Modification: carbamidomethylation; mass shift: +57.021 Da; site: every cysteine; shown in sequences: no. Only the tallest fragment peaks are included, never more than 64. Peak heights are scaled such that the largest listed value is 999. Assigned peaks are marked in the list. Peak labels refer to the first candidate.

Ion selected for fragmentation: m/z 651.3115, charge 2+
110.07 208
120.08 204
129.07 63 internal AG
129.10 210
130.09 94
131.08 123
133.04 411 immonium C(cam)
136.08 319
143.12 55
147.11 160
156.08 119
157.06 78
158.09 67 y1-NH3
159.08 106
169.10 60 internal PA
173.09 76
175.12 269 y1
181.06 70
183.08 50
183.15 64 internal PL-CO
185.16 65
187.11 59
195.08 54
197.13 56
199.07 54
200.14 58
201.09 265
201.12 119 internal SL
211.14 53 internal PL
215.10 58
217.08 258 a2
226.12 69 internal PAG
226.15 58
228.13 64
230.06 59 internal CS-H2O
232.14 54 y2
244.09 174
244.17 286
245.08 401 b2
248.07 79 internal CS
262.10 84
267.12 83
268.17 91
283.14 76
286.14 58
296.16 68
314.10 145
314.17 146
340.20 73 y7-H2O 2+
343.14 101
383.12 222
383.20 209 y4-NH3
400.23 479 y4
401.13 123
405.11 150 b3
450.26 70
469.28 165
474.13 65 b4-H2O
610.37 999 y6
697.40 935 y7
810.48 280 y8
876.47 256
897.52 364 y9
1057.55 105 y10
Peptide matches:
* DECSLSPLPAGR (confidence 0.99)
Mods: only the fixed ones | Formula: C53H88N16O20S | Monoisotopic mass: 1300.6082 Da | Cleavages seen: 8 of 11 | Order not shown by the fragments: D1-E2, P7-L8, P9-A10

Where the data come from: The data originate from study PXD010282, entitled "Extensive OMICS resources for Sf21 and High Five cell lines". Species in the dataset: Spodoptera frugiperda and Trichoplusia ni. Sample details: strain: Sf21; material: cells; extract: tryptic peptides, high pH reversed-phase prefractionated; method: MaxQuant Andromeda peak list, HCD FTMS. Digest: trypsin. Processing: isotope clusters collapsed and converted to charge 1; other peaks left as measured.